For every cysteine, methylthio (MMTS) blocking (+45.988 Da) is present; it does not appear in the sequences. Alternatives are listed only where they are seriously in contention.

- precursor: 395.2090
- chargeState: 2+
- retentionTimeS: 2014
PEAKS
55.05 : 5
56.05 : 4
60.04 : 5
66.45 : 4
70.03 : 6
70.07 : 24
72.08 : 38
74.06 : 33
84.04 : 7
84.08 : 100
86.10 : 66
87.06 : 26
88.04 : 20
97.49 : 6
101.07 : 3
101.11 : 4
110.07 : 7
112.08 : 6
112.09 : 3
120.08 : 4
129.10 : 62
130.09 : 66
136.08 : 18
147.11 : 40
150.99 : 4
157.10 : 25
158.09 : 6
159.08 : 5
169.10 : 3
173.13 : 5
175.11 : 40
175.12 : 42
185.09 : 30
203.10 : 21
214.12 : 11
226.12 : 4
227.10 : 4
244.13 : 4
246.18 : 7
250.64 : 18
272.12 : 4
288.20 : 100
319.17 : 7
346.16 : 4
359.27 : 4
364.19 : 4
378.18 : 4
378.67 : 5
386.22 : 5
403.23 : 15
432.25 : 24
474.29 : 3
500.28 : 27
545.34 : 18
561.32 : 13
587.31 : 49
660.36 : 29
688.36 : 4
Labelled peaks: 175.12 is y1, 288.20 is y2, 403.23 is y3, 500.28 is y4, 250.64 is y4^2, 587.31 is y5, 688.36 is y6, 203.10 is b2, 158.09 is y1-NH3, 185.09 is b2-H2O, 272.12 is b3-H2O, 74.06 is a1, 175.11 is a2, 60.04 is immonium S, 70.07 is immonium P, 86.10 is immonium L/I, 88.04 is immonium D, 112.09 is immonium R-NH3
Best hit: TTSPDIR - very high, 99%
Mods: none; Formula: C32H56N10O13; Error: +0.8 ppm; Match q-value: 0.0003; Protein: ERAD-associated E3 ubiquitin-protein ligase HRD1 (HRD1, Q08109); Protein's organism: Saccharomyces cerevisiae; Order taken from the database: none

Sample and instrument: Taxon: Saccharomyces cerevisiae. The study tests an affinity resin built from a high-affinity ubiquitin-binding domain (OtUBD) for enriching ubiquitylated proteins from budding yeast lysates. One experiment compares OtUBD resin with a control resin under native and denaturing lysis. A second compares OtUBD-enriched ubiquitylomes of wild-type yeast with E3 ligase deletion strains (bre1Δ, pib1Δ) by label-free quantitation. Sample conditions: material: whole cell lysate, affinity pulldown eluate; medium: YPD; time: mid-exponential phase. The enzyme used for digestion was trypsin. What were the spectra measured on? Q Exactive.